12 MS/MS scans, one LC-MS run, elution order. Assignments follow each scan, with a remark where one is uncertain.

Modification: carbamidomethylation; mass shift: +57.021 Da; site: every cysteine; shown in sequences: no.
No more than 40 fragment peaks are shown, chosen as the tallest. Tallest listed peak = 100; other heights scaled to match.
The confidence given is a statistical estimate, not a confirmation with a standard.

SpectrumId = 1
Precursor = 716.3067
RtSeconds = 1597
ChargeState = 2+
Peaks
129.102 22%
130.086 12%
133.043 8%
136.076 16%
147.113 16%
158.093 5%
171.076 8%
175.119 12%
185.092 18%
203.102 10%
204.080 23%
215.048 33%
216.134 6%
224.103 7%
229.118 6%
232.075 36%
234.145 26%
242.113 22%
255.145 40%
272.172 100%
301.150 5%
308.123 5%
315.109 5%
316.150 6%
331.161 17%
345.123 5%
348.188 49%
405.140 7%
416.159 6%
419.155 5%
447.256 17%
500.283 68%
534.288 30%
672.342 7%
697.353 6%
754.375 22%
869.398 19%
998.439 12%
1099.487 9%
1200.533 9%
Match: ACTTEDGYSVNSK (very high, 99%)
Bonds covered: 11 of 12 | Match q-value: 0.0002
Fragment annotation:
348.188  y3+
232.075  b2+
534.288  y5+
234.145  y2+
204.080  a2+
754.375  y7+
129.102  y1-H2O+
869.398  y8+
185.092  int TT-H2O
331.161  y3-NH3+
447.256  y4+
136.076  immonium Y
147.113  y1+
130.086  y1-NH3+
998.439  y9+
203.102  int TT
1099.487  y10+
1200.533  y11+
133.043  immonium C(cam)
697.353  y6+
416.159  b4-H2O+
216.134  y2-H2O+
308.123  int GYS
315.109  b3-H2O+
301.150  int SVN

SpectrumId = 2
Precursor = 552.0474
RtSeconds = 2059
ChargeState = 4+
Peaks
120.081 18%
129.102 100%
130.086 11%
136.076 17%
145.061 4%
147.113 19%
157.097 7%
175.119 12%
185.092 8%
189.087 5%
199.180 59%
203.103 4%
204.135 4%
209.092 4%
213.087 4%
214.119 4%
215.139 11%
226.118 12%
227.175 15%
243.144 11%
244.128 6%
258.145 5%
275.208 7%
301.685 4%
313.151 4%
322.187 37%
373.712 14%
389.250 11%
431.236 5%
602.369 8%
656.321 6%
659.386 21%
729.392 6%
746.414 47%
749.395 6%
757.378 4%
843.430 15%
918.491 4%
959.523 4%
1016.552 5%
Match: IIETSDKITSTGGGVSGGGVNKK (high, 90%)
Bonds covered: 9 of 22 | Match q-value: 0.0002
Fragment annotation:
129.102  y1-H2O+
199.180  a2+
746.414  y8+
659.386  y7+
147.113  y1+
227.175  b2+
373.712  y8++
243.144  int NK
130.086  y1-NH3+
389.250  y3+
215.139  int IT
602.369  y6+
157.097  int GV
275.208  y2+
729.392  y8-NH3+
244.128  int DK
1016.552  y12+
189.087  int TS
301.685  y6++
959.523  y11+
214.119  int VN
145.061  int SG

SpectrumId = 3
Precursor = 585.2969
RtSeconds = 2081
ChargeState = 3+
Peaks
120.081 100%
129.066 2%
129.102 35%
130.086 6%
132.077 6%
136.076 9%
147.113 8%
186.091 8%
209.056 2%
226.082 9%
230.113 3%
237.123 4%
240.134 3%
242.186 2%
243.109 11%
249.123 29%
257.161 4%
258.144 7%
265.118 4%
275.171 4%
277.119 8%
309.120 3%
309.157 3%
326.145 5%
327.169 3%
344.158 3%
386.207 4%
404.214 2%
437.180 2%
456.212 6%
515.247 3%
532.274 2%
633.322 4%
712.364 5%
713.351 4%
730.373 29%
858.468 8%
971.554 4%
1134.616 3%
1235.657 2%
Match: FENQTYLKPTQEQK (very high, 99%)
Bonds covered: 11 of 13 | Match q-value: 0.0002
Fragment annotation:
120.081  immonium F
129.102  y1-H2O+
249.123  a2+
730.373  y6+
243.109  int NQ
136.076  immonium Y
277.119  b2+
858.468  y7+
147.113  y1+
258.144  y2-NH3+
456.212  int PTQE
130.086  y1-NH3+
326.145  int NQT-H2O
712.364  y6-H2O+
237.123  int TY-CO
257.161  y2-H2O+
713.351  y6-NH3+
265.118  int TY
386.207  y3-H2O+
971.554  y8+
275.171  y2+
633.322  y5+
309.157  int PTQ-H2O
1134.616  y9+
344.158  int NQT
327.169  int PTQ
230.113  int QT
515.247  y4-NH3+
242.186  int LK
404.214  y3+
532.274  y4+
1235.657  y10+

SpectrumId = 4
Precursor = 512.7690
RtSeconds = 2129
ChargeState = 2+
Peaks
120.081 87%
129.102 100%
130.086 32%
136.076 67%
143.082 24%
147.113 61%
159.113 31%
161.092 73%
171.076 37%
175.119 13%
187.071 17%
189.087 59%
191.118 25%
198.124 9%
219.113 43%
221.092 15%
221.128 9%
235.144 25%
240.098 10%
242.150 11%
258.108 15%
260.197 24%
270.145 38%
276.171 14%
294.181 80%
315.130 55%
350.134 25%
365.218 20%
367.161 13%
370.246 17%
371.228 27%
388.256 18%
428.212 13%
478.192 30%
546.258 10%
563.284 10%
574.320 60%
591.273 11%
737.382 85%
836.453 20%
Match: TSVYGEQLK (very high, 99%)
Bonds covered: 6 of 8 | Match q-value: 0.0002
Fragment annotation:
129.102  y1-H2O+
737.382  y6+
161.092  a2+
136.076  immonium Y
147.113  y1+
574.320  y5+
189.087  b2+
315.130  int GEQ
270.145  b3-H2O+
171.076  b2-H2O+
130.086  y1-NH3+
478.192  int YGEQ
371.228  y3-NH3+
350.134  int YGE
260.197  y2+
836.453  y7+
388.256  y3+
370.246  y3-H2O+
187.071  int GE
258.108  int EQ
221.092  int YG
428.212  int GEQL
242.150  int QL
240.098  int EQ-H2O

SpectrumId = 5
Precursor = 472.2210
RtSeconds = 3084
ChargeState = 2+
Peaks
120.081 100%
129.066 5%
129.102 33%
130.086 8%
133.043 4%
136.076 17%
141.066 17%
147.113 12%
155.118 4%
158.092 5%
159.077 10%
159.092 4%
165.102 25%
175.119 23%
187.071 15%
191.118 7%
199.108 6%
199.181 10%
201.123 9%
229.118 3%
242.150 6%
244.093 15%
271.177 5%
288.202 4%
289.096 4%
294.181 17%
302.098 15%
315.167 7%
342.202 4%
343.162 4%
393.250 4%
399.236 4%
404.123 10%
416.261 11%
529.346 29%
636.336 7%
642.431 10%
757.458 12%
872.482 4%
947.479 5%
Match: FCGADVFK (very high, 99%)
Bonds covered: 4 of 7 | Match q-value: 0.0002
Fragment annotation:
120.081  immonium F
129.102  y1-H2O+
294.181  y2+
244.093  int GAD
147.113  y1+
404.123  int CGAD
130.086  y1-NH3+
636.336  y6+
289.096  int CGA
343.162  int GADV
393.250  y3+
133.043  immonium C(cam)

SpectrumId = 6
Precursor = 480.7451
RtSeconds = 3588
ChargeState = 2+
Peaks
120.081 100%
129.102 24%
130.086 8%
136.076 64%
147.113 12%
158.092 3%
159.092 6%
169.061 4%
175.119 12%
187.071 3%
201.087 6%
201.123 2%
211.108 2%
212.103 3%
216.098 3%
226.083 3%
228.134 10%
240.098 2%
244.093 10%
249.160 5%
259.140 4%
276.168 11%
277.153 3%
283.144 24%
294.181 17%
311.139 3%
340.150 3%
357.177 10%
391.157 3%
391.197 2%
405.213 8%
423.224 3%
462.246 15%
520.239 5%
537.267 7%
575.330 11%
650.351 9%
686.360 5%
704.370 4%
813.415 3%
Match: FYLNEFK (very high, 99%)
Bonds covered: 6 of 6 | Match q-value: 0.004
Fragment annotation:
120.081  immonium F
136.076  immonium Y
129.102  y1-H2O+
283.144  a2+
294.181  y2+
147.113  y1+
244.093  int NE
228.134  int LN
357.177  int LNE
650.351  y5+
130.086  y1-NH3+
405.213  y3-H2O+
537.267  y4+
520.239  y4-NH3+
277.153  y2-NH3+
423.224  y3+
813.415  y6+
226.083  int NE-H2O
311.139  b2+
216.098  int NE-CO
391.197  int YLN

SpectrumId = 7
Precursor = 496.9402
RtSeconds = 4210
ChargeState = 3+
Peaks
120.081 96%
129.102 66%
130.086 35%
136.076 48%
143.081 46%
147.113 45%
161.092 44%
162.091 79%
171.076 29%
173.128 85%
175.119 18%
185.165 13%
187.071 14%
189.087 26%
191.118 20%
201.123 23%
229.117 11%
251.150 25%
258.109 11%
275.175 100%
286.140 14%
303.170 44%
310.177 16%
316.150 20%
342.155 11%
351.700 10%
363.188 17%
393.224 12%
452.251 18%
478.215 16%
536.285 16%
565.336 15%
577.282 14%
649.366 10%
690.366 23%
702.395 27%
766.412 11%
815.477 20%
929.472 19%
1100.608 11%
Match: STSIDAVIHLAAYK (very high, 99%)
Bonds covered: 8 of 13 | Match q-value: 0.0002
Fragment annotation:
129.102  y1-H2O+
136.076  immonium Y
147.113  y1+
161.092  a2+
130.086  y1-NH3+
171.076  b2-H2O+
702.395  y6+
189.087  b2+
815.477  y7+
316.150  int SID
452.251  y4+
310.177  y2+
565.336  y5+
286.140  int DAV
393.224  int HLAA
1100.608  y10+
258.109  b3-H2O+
351.700  y6++

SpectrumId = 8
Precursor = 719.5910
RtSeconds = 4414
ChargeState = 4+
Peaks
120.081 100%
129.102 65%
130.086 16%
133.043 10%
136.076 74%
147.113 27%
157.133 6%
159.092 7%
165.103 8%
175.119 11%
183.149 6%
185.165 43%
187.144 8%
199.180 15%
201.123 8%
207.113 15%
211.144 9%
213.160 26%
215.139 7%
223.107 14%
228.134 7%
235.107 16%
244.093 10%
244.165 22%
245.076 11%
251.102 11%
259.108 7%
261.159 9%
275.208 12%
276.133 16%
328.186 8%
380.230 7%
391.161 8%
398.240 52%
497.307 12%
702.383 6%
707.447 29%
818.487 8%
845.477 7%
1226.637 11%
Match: YSFQDFSGNCGM(ox)EILHKVEDNIKK (low, 60%)
Fragment annotation:
120.081  immonium F
136.076  immonium Y
129.102  y1-H2O+
147.113  y1+
130.086  y1-NH3+
223.107  a2+
275.208  y2+
251.102  b2+
133.043  immonium C(cam)
391.161  int FQD
845.477  y7+

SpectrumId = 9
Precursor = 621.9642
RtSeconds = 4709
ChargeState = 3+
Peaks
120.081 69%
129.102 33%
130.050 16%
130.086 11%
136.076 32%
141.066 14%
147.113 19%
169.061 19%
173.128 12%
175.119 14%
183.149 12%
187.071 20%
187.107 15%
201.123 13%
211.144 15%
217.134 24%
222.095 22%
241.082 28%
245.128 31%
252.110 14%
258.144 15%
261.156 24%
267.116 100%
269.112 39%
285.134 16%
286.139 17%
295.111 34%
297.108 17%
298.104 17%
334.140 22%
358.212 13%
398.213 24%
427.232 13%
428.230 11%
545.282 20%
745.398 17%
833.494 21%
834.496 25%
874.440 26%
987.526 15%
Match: EGEEFADVIETVFHNK (very high, 99%)
Bonds covered: 8 of 15 | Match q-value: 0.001
Fragment annotation:
120.081  immonium F
129.102  y1-H2O+
874.440  y7+
398.213  y3+
261.156  y2+
334.140  int FAD
545.282  y4+
187.071  b2+
169.061  b2-H2O+
147.113  y1+
298.104  b3-H2O+
286.139  int ADV
745.398  y6+
987.526  y8+
130.086  y1-NH3+

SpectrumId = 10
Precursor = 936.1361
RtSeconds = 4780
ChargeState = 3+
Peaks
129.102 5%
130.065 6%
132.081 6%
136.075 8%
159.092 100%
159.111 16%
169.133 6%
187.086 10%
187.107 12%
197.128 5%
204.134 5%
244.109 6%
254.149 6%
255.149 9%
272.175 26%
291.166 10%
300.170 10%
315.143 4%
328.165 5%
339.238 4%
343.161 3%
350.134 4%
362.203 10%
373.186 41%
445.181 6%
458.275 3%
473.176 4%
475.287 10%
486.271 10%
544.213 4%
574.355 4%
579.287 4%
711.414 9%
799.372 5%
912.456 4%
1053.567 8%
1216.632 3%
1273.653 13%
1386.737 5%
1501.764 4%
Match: SVWILGGDGWAYDIGYGGLDHVLASGK (very high, 99%)
Bonds covered: 14 of 26 | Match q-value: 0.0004
Fragment annotation:
159.092  immonium W
373.186  b3+
272.175  int WI-CO
159.111  a2+
1273.653  y13+
187.107  b2+
291.166  y3+
486.271  b4+
300.170  int WI
475.287  y5+
362.203  y4+
711.414  y7+
136.075  immonium Y
1053.567  y11+
244.109  int GW
204.134  y2+
129.102  y1-H2O+
1386.737  y14+
574.355  y6+
1501.764  y15+
350.134  int AYD
315.143  int GWA
1216.632  y12+
458.275  a4+
343.161  int LGGD

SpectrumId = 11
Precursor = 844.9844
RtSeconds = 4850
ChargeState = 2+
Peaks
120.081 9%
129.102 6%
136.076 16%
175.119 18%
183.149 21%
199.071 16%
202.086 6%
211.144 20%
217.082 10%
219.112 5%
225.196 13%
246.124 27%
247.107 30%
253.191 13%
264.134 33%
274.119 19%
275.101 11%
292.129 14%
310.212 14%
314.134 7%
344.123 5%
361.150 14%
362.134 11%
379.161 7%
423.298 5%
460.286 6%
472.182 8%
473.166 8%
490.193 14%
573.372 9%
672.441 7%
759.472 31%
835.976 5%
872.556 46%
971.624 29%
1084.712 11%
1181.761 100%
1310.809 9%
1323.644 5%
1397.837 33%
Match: QYSEPLVLSVITALR (very high, 99%)
Bonds covered: 11 of 14 | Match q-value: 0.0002
Fragment annotation:
1181.761  y11+
872.556  y8+
264.134  a2+
1397.837  y13+
759.472  y7+
971.624  y9+
183.149  int PL-CO
211.144  int PL
274.119  b2-H2O+
175.119  y1+
199.071  int SE-H2O
136.076  immonium Y
490.193  b4-H2O+
292.129  b2+
310.212  int PLV
361.150  b3-H2O+
362.134  b3-NH3+
1084.712  y10+
275.101  b2-NH3+
217.082  int SE
573.372  y5+
1310.809  y12+
672.441  y6+
379.161  b3+
314.134  int SEP
460.286  y4+
835.976  p-H2O++
423.298  int PLVL

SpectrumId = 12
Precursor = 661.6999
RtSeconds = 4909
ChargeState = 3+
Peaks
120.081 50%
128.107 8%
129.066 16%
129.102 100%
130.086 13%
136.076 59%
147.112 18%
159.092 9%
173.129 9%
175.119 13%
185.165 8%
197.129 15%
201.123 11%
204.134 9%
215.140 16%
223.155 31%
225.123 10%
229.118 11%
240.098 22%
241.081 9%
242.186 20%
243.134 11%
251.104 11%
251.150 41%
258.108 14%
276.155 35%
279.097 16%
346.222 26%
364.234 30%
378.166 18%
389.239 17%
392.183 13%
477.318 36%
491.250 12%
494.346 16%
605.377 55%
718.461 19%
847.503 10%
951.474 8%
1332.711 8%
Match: HILLQIEQEIDYVLKE (very high, 99%)
Bonds covered: 9 of 15 | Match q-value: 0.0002
Fragment annotation:
136.076  immonium Y
605.377  b5+
251.150  b2+
477.318  b4+
276.155  y2+
223.155  a2+
364.234  b3+
346.222  b3-H2O+
240.098  int EQ-H2O
242.186  int LK
718.461  b6+
378.166  int DYV
389.239  y3+
215.140  int IE-CO
279.097  int DY
258.108  int EQ
392.183  int IDY
491.250  int IDYV
251.104  int DY-CO
201.123  int ID-CO
229.118  int ID
243.134  int IE
847.503  b7+
225.123  int IE-H2O
1332.711  b11+

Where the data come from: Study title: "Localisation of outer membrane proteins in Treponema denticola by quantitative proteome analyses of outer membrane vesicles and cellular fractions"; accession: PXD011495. Organism: Treponema denticola ATCC 35405. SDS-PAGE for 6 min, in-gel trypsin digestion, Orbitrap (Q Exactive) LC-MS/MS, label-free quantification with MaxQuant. Conditions of this sample: strain: ATCC 35405. Digestion protease: trypsin. Spectra were acquired on Q Exactive.